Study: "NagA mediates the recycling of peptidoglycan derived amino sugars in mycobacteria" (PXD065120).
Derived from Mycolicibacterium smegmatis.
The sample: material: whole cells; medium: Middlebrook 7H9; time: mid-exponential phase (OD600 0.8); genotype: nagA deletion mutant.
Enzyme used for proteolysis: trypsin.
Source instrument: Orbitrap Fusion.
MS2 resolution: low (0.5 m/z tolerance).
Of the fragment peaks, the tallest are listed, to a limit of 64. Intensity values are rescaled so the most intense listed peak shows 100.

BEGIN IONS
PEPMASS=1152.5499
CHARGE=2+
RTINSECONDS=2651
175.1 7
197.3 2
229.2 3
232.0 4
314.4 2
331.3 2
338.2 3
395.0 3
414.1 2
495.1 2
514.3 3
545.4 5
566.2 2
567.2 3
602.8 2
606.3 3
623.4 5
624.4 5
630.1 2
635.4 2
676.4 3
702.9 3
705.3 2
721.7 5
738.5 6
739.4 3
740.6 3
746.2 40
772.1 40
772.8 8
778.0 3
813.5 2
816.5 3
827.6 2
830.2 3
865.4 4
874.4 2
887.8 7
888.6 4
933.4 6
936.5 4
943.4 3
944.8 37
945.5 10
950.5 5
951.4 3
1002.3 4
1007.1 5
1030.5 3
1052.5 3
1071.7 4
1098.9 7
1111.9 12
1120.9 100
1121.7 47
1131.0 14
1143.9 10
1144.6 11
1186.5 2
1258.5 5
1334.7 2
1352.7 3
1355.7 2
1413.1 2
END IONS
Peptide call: VETM[Oxidation]LGDTAIAVHPDDERYR
Certainty: high
Could also be: none close
Explained intensity: 20%
Bonds covered: 8 of 19
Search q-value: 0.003
Protein's organism: Mycolicibacterium smegmatis
Observed mass: 2303.085 Da
Stretches of unproven order: V1-E2, T3-D7, T8-A11, V12-H13, P14-D15, E17-R18
Fragment ions: {"175.1": "y(1)", "338.2": "y(2)", "623.4": "y(4)", "738.5": "y(5)", "950.5": "y(7)", "1186.5": "y(9)", "772.1": "y(13) 2+", "229.2": "b(2)", "606.3": "y(4)-NH3", "933.4": "y(7)-NH3", "1352.7": "y(11)-H2O", "1143.9": "p-H2O 2+", "739.4": "y(5) isotope", "951.4": "y(7) isotope"}